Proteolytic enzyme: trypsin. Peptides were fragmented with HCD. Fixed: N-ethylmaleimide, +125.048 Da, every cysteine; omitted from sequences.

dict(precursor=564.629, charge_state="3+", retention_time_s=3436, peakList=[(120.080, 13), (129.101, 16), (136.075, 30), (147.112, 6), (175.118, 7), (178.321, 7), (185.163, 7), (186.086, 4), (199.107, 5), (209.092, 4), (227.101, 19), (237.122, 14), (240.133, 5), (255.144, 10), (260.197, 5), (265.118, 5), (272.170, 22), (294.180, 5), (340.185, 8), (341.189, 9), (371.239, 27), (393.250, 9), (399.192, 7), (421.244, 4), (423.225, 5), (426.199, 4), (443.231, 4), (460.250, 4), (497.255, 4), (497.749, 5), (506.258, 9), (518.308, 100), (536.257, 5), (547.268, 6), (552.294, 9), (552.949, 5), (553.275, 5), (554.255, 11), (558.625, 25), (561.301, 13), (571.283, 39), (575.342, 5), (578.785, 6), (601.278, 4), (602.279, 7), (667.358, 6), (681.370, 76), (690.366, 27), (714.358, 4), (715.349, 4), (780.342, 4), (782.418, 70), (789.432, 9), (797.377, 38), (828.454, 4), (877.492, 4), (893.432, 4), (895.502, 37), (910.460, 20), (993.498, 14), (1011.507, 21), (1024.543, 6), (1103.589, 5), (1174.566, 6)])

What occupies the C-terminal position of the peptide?
R, that is, arginine.

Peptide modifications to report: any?
Nope.

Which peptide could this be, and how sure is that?
KEGQQPELTYFVPR
ID confidence: 99%

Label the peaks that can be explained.
y_1 +R (175.118) | y_2 +P (272.170) | y_3 +V (371.239) | y_4 +F (518.308) | y_5 +Y (681.370) | y_5^2 (341.189) | y_6 +T (782.418) | y_7 +L (895.502) | y_8 +E (1024.543) | y_9^2 +P (561.301) | b_5 (571.283) | b_7 +PE (797.377) | b_7^2 (399.192) | b_8 +L (910.460) | b_9 +T (1011.507) | b_9^2 (506.258) | b_10 +Y (1174.566) | y_2-NH3 (255.144) | y_7-H2O (877.492) | y_9-H2O (1103.589) | y_9-H2O^2 (552.294) | b_2-H2O (240.133) | b_4-NH3 (426.199) | b_5-H2O (553.275) | b_5-NH3 (554.255) | b_8-NH3 (893.432) | b_9-H2O (993.498) | b_9-H2O^2 (497.255) | b_9-NH3^2 (497.749) | b_10-H2O^2 (578.785) | prec-H2O^3 (558.625) | internal-GQ (186.086) | internal-PE-CO (199.107) | internal-PE-H2O (209.092) | internal-PE (227.101) | internal-TY-CO (237.122) | internal-TY (265.118) | internal-PEL (340.185) | imm(F) (120.080) | imm(Y) (136.075)